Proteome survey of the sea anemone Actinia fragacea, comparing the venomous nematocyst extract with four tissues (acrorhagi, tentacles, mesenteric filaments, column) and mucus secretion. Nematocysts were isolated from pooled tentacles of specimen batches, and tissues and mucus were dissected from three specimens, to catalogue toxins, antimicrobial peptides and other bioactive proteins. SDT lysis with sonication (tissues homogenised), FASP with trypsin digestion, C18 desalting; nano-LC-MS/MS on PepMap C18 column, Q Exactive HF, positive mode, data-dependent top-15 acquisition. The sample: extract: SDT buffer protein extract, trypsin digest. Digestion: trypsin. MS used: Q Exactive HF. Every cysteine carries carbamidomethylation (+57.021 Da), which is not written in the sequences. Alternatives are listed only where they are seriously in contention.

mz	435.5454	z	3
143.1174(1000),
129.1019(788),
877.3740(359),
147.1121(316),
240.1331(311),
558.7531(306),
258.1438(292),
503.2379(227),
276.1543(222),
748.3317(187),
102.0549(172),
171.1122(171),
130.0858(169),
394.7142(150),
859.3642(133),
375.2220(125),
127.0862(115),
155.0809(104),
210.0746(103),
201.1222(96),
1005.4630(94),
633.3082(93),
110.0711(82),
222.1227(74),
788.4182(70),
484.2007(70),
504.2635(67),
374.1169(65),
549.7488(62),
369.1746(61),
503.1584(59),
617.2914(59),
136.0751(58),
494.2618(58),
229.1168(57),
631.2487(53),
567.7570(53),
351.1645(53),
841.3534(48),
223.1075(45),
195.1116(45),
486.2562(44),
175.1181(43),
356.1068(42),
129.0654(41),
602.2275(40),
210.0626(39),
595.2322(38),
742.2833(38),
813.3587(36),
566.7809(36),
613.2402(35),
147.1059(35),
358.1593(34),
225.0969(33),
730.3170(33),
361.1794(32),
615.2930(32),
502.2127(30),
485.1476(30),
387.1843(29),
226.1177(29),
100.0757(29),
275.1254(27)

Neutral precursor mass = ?
1303.614 Da. Working: subtract the proton mass 1.00728 from the m/z, then multiply by 3.

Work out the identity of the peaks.
147.1121	y1
276.1543	y2
375.2220	y3
504.2635	y4
633.3082	y5
748.3317	y6
877.3740	y7
1005.4630	y8
503.2379	y8²⁺
567.7570	y9²⁺
617.2914	y10²⁺
171.1122	b2
129.1019	y1-H2O
130.0858	y1-NH3
258.1438	y2-H2O
486.2562	y4-H2O
615.2930	y5-H2O
730.3170	y6-H2O
859.3642	y7-H2O
558.7531	y9-H2O²⁺
143.1174	a2
201.1222	VE-CO internal
229.1168	VE internal
356.1068	EDE-H2O internal
358.1593	EEV internal
369.1746	EKE-H2O internal
374.1169	EDE internal
387.1843	EKE internal
502.2127	EKED internal
503.1584	EDEE internal
102.0549	imm(E)

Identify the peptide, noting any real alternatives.
AVEKEDEEVEK, 99%

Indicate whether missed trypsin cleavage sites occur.
Yes; the enzyme missed 1, after K4.

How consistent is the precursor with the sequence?
The theoretical value, m/z 435.5454, yields a relative error of 0.0 ppm.

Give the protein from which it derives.
Pollen-specific leucine-rich repeat extensin-like protein 3 (LOC116296508, A0A6P8I5X6, Actinia tenebrosa), residues 272 to 282.

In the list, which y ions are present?
y1, y2, y3, y4, y5, y6, y7, y8, y9 and y10.